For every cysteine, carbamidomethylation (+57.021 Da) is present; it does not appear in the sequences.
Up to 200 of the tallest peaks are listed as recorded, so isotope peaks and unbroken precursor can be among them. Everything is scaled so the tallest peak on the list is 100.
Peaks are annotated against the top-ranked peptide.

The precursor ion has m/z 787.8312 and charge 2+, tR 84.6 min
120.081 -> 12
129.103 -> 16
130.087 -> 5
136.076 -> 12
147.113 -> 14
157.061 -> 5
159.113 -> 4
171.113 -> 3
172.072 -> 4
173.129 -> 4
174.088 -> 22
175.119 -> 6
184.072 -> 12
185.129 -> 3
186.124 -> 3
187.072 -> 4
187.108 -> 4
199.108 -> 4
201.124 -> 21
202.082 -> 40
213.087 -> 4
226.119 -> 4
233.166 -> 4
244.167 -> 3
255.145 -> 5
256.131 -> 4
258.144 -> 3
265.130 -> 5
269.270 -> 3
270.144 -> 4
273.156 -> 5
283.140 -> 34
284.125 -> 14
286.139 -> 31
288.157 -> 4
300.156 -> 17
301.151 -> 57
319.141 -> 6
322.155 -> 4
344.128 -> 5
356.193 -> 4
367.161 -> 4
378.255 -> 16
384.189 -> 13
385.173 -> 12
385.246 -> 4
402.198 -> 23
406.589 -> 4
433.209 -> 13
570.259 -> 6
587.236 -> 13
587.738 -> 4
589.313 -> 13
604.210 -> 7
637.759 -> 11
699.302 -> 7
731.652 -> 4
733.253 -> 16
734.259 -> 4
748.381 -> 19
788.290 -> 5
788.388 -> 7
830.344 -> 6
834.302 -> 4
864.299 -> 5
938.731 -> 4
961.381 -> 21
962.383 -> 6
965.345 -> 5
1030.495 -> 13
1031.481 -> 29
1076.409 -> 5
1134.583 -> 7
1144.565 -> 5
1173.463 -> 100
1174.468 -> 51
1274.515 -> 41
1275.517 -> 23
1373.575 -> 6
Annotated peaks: 147.113 y1 +K | 570.259 y4 +EMY | 699.302 y5 +E | 830.344 y6 +M | 961.381 y7 +M | 1076.409 y8 +D | 1173.463 y9 +P | 587.236 y9++ | 1274.515 y10 +T | 637.759 y10++ | 1373.575 y11 +V | 202.082 b2 +NS | 301.151 b3 +V | 402.198 b4 +T | 129.103 y1-H2O | 130.087 y1-NH3 | 184.072 b2-H2O | 283.140 b3-H2O | 284.125 b3-NH3 | 384.189 b4-H2O | 385.173 b4-NH3 | 174.088 a2 | 273.156 a3 | 159.113 internal SV-CO | 171.113 internal TP-CO | 173.129 internal VT-CO | 187.108 internal SV | 199.108 internal TP | 201.124 internal VT | 213.087 internal PD | 270.144 internal SVT-H2O | 288.157 internal SVT | 344.128 internal PDM | 604.210 internal PDMME | 733.253 internal PDMMEE | 136.076 Imm-Y | 587.738 y9++ isotope | 734.259 internal PDMMEE isotope | 962.383 y7 isotope | 1174.468 y9 isotope | 1275.517 y10 isotope
Best candidate: NSVTPDMMEEMYK 99%
Chemical formula: C65H103N15O24S3
Theoretical neutral mass: 1573.6463 Da
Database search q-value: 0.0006
Source protein: Large ribosomal subunit protein uL18 (RPL5, P46777)
Protein positions: 229-241
Species: Homo sapiens
Precursor neutral mass: 1573.648 Da

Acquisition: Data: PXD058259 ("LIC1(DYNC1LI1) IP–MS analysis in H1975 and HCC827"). The sample was obtained from Homo sapiens. Sample details: strain: NCI-H1975; material: cell lysate immunoprecipitate; extract: anti-V5 immunoprecipitation, in-gel digest. Cleavage enzyme: trypsin. Precursors were fragmented using HCD.